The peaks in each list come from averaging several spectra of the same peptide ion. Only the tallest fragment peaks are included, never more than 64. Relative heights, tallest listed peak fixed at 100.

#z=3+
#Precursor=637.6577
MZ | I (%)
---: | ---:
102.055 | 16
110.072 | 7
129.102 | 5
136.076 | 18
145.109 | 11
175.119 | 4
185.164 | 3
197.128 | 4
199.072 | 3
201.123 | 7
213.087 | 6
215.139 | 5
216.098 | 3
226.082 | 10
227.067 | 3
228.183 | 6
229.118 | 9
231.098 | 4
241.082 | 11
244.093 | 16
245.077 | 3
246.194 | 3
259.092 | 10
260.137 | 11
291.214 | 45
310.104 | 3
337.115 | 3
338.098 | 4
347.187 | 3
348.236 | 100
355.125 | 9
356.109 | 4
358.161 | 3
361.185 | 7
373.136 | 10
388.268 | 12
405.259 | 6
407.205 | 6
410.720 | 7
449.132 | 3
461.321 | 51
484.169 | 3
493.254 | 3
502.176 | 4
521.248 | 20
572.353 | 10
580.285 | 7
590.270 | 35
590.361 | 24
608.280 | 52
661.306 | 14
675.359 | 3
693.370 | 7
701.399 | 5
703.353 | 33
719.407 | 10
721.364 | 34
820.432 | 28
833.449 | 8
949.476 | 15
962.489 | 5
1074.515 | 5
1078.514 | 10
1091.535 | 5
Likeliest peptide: (+144.10)-DFNSIVEENEEIGK(+144.10)
Estimated confidence: confident
Molecular formula: C77[13C]6H131N19[15N]2O30; Cleavages seen: 13 of 13; Residues whose order the peaks leave open: none
Peak identities: {"y1 +K(+144.10)": 291.21, "y2 +G": 348.24, "y3 +I": 461.32, "y4 +E": 590.36, "y5 +E": 719.41, "y6 +N": 833.45, "y7 +E": 962.49, "y8 +E": 1091.54, "b1 +(+144.10)-D": 260.14, "b2 +F": 407.21, "b3 +N": 521.25, "b4 +S": 608.28, "b5 +I": 721.36, "b6 +V": 820.43, "b7 +E": 949.48, "b8 +E": 1078.51, "y4-H2O": 572.35, "y5-H2O": 701.40, "y8-NH3": 1074.52, "b4-H2O": 590.27, "b5-H2O": 703.35, "a3": 493.25, "a4": 580.29, "a5": 693.37, "internal-SI": 201.12, "internal-EN-CO": 216.10, "internal-EN-H2O": 226.08, "internal-VE": 229.12, "internal-EE-CO": 231.10, "internal-EE-H2O": 241.08, "internal-EN": 244.09, "internal-EE": 259.09, "internal-EEN-H2O": 355.13, "internal-VEE": 358.16, "internal-EEN": 373.14, "internal-EENE": 502.18, "imm. E": 102.06, "cleaved tag": 145.11}

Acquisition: In terms of species, the sample is from Plasmodium falciparum. Spectra were acquired by HCD fragmentation.